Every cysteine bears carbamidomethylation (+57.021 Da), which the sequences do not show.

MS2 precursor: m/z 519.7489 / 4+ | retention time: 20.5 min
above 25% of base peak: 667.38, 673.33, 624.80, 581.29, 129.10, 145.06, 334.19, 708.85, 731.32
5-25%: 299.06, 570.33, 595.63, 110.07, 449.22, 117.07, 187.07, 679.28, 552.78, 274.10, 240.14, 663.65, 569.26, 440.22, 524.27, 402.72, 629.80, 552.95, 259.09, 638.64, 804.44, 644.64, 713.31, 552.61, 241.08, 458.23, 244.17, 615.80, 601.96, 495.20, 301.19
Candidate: SGEEEKAPSGGGGEHPPTAGPK
Assignment confidence: 0.99
Alternatives: n/a
Modified residues: none
Chemical formula: C86H134N26O34
Calculated mass: 2074.9556 Da
Precursor mass error: +5.3 ppm
Matched intensity: 81%
Backbone bonds with an ion: 14 of 21
Observed mass: 2074.966 Da
Stretches of unproven order: E4-K6, G12-E14, P17-A19, P21-K22
Assignments:
110.07 imm(H)
117.07 a2
129.10 y1-H2O
145.06 b2
187.07 GE internal
241.08 EE-H2O internal
244.17 y2
259.09 EE internal
274.10 b3
301.19 y3
334.19 y7(2+)
402.72 y8(2+)
449.22 y15(3+)
458.23 EEKA internal
524.27 y11(2+)
552.78 y12(2+)
570.33 y6
581.29 y13(2+)
615.80 y14-H2O(2+)
624.80 y14(2+)
644.64 y20(3+)
663.65 y21(3+)
667.38 y7
673.33 y15(2+)
708.85 y16(2+)
713.31 b7-H2O
731.32 b7
804.44 y8

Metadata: Sample from Homo sapiens. Digest: trypsin. Ions fragmented via HCD.